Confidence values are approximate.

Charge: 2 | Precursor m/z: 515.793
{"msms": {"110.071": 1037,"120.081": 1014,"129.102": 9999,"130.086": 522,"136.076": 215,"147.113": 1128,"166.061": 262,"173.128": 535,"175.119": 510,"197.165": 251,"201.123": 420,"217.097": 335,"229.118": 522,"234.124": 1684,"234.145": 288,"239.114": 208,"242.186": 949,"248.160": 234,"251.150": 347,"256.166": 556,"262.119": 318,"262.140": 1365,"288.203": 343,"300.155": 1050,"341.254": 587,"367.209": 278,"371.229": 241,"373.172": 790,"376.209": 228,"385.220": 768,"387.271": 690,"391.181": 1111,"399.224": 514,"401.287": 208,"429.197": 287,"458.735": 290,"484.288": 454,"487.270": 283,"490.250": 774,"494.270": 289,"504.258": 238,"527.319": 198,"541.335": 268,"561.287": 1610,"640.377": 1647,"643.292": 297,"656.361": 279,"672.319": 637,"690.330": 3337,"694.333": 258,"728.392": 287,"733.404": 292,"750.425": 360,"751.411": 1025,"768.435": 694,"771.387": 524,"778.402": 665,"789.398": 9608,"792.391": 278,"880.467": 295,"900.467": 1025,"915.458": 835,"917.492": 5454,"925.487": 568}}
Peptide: IKVEAVEDK, probability 99%
Intensity explained: 68%
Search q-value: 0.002
Neutral mass: 1029.571 Da
Explained peaks:
y1-H2O 129.102
y7 789.398
y8 917.492
y6 690.330
y5 561.287
y2 262.140
y1 147.113
y3 391.181
internal-VEA 300.155
y8-NH3 900.467
b2 242.186
y3-H2O 373.172
y4 490.250
y6-H2O 672.319
b3 341.254
y7-H2O 771.387
y1-NH3 130.086
internal-VE 229.118
internal-VEAV 399.224
internal-VE-CO 201.123
internal-EAVE 429.197
b5 541.335

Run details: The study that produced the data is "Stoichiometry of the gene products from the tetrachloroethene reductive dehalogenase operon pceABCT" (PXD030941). Digest: trypsin. Spectra from Orbitrap Exploris 480.